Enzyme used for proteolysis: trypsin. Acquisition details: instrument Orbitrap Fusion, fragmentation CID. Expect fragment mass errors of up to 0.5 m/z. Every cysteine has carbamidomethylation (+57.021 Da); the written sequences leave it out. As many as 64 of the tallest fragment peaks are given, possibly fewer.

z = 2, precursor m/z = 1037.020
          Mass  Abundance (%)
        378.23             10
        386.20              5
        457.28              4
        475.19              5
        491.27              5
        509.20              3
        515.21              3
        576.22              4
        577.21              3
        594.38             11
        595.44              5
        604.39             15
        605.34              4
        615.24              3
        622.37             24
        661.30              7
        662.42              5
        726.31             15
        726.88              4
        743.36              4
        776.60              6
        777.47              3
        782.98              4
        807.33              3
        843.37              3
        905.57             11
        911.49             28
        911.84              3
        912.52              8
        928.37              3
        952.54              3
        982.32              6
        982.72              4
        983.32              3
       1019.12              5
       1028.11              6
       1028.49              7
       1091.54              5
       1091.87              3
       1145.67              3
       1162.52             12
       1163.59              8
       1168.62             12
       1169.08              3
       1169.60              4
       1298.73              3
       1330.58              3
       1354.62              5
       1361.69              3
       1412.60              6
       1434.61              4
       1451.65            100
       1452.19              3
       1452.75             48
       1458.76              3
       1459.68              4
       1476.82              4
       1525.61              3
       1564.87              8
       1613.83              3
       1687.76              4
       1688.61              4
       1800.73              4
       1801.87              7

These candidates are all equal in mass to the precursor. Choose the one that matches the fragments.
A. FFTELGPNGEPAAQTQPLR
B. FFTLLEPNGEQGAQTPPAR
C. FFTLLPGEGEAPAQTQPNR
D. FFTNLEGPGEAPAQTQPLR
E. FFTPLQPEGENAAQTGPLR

FFTLLPGEGEAPAQTQPNR, labeled C.

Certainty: 0.99
Ion assignments: 378.23 = b(3)-H2O | 386.20 = y(3) | 491.27 = b(4)-H2O | 509.20 = b(4) | 594.38 = a(5) | 604.39 = b(5)-H2O | 605.34 = b(5)-H2O isotope | 615.24 = y(5) | 622.37 = b(5) | 726.31 = y(6)-NH3 or y(14)++ | 743.36 = y(6) | 776.60 = b(7) | 777.47 = b(7) isotope | 782.98 = y(15)++ | 905.57 = b(8) | 911.49 = y(8) | 982.72 = y(9) | 1028.11 = precursor-H2O++ | 1091.54 = b(10) | 1162.52 = b(11) | 1163.59 = b(11) isotope | 1168.62 = y(11) | 1330.58 = b(13) | 1354.62 = y(13) | 1434.61 = y(14)-NH3 | 1451.65 = y(14) | 1458.76 = b(14) | 1564.87 = y(15) | 1687.76 = b(16) | 1688.61 = b(16) isotope